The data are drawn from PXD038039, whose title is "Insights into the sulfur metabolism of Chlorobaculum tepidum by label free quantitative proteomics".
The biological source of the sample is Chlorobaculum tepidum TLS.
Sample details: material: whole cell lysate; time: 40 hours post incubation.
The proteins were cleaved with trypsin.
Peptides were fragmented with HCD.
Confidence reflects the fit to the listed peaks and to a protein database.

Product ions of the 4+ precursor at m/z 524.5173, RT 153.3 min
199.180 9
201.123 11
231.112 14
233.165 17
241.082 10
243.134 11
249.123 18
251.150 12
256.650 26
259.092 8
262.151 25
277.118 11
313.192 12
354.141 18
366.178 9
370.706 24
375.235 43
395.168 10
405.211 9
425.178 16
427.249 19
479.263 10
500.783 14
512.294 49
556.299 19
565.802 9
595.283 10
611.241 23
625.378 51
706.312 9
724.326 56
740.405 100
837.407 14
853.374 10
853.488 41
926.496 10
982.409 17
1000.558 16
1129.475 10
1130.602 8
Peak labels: 201.123 (b2), 241.082 (EE-18 internal), 243.134 (EL internal), 249.123 (EF-28 internal), 251.150 (LH internal), 256.650 (y4^2), 259.092 (EE internal), 262.151 (y2), 277.118 (EF internal), 313.192 (y5^2), 354.141 (SEH internal), 366.178 (DLH internal), 370.706 (y6^2), 375.235 (y3), 395.168 (EHAG internal), 425.178 (SEHA internal), 427.249 (y7^2), 479.263 (IDLH internal), 500.783 (y8^2), 512.294 (y4), 556.299 (y9-18^2), 595.283 (b6), 625.378 (y5), 706.312 (b7-18), 724.326 (b7), 740.405 (y6), 837.407 (b8), 853.488 (y7), 1000.558 (y8)
Sequence: ISEHAGELEEFIDLHISR
Match probability: 0.99
Formula: C92H143N25O31
Calculated mass: 2094.0382 Da
Precursor error: +0.9 ppm
Matched intensity: 83%
Bonds covered: 11 of 17
Protein match: tRNA(Ile)-lysidine synthase (tilS, Q8KC15)
Location: 224-241
Taxon: Chlorobaculum tepidum
Precursor neutral mass: 2094.040 Da